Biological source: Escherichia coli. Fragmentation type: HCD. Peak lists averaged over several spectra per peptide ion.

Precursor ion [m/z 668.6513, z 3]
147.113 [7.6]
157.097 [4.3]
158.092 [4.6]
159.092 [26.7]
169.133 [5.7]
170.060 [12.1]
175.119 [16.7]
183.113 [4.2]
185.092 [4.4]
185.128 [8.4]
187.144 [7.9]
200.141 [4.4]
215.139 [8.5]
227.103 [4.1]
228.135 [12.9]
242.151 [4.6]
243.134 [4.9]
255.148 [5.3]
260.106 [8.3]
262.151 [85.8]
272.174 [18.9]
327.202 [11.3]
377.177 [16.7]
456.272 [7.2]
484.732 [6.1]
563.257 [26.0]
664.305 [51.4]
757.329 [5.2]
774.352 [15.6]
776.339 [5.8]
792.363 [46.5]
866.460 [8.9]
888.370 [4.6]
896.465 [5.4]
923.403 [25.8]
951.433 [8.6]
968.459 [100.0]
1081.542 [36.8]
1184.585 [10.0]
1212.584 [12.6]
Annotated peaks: 158.092 y1-NH3; 159.092 immonium W; 175.119 y1; 227.103 int. PE; 260.106 int. MQ; 262.151 y2; 272.174 a2; 377.177 y3; 456.272 b3; 484.732 b8 2+; 563.257 y4; 664.305 y5; 774.352 y6-H2O; 792.363 y6; 923.403 y7; 951.433 b8-NH3; 968.459 b8; 1081.542 b9; 1184.585 a10; 1212.584 b10
First choice: WIRPENGDLMQTWDSR [confident, 99%]
Mods: none; Calculated monoisotopic mass: 2002.9319 Da; Matched intensity: 79%; Cleavages seen: 9 of 15; Protein's organism: Escherichia coli; Order not fixed by the main ion series: W1-R3, P4-D8